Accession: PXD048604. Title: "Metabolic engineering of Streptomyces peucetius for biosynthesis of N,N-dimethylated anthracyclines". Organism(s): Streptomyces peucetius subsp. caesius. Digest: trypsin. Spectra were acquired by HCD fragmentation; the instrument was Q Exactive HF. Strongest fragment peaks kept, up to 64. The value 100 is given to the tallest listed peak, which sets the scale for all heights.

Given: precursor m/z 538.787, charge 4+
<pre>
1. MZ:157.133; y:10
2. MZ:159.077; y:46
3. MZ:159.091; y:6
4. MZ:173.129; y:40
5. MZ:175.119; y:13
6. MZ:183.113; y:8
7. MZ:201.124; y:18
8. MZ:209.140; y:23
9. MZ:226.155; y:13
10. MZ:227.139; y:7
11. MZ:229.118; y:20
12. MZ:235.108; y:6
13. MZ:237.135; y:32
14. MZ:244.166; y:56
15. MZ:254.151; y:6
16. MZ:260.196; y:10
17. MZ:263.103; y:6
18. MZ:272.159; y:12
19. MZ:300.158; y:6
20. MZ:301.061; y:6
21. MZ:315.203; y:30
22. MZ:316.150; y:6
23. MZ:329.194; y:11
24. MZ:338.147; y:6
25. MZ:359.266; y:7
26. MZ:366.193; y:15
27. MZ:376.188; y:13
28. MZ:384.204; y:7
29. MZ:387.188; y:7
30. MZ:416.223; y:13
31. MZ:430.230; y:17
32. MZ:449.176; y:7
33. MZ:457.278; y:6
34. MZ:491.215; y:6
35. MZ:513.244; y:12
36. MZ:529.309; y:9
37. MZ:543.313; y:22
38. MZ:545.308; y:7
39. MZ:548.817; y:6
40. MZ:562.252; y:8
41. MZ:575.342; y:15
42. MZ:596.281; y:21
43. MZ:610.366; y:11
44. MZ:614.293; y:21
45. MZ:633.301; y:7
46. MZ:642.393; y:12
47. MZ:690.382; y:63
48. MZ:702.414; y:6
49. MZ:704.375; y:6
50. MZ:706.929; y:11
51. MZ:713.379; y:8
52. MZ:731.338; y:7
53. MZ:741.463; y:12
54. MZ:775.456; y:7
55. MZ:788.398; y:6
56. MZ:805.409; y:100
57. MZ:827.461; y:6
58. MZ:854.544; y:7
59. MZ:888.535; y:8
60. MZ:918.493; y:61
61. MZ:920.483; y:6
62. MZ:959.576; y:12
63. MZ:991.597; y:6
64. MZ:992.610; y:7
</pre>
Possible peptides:
#1 HVFETIEAEHALTVSEVLK - 99%
Modified residues: none
Molecular formula: C97H154N24O31
Theoretical neutral mass: 2151.1212 Da
Explained intensity: 25%
From protein: Phosphoenolpyruvate carboxylase (ppc, A0ABY6I6E5)
Residues: 819-837
Organism: Streptomyces peucetius
Measured neutral mass: 2151.119 Da
Ions assigned: y2 260.196; y3 359.266; y5 575.342; y7 775.456; y8 888.535; y9 959.576; y10++ 548.817; y13++ 713.379; b2 237.135; b3 384.204; b4 513.244; b5 614.293; y6-NH3++ 329.194; y13-H2O++ 704.375; b3-H2O 366.193; b5-H2O 596.281; a2 209.140; int VSE 316.150; int AEH 338.147; int VFE 376.188